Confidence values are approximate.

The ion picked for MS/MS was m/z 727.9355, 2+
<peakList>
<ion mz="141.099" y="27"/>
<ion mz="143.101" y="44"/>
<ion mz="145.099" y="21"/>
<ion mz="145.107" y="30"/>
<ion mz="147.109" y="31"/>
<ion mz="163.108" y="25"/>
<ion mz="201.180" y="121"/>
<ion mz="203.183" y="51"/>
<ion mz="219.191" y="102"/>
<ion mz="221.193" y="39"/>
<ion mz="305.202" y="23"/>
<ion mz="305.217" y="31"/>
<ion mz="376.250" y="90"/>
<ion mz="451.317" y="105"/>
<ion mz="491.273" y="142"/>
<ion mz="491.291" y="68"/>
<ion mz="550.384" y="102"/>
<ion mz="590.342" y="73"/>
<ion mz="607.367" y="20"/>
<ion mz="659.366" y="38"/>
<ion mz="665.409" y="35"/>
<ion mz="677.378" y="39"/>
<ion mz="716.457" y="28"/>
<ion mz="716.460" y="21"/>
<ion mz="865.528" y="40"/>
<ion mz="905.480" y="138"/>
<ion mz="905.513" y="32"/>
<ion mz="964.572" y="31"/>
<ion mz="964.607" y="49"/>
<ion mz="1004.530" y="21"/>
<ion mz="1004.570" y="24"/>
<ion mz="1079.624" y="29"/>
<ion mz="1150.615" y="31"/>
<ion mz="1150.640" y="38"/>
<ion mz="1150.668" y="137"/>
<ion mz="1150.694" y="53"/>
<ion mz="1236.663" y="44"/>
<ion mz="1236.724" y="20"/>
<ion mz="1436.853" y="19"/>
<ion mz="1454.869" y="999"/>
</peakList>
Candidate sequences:
* [iTRAQ8plex]-ADVSIDVK[iTRAQ8plex], firm
Elemental formula: C50[13C]14H111N15[15N]2O20 | Bond coverage: 7 of 7 | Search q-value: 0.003 | Measured neutral mass: 1453.856 Da | Order taken from the database: none
Annotated peaks:
376.25  b1
451.32  y1
491.27  b2
550.38  y2
590.34  b3
659.37  b4-H2O
665.41  y3
677.38  b4
865.53  y5
905.48  b6
964.61  y6
1004.57  b7
1079.62  y7
1454.87  prec

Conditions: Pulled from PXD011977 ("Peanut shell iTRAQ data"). Material from Arachis hypogaea was analysed. Recorded for this sample: run type: fraction series; material: shell; extract: high-pH reversed-phase peptide fraction; itraq channels: mixed treatment conditions. Proteins were digested with trypsin. Instrument: TripleTOF 5600.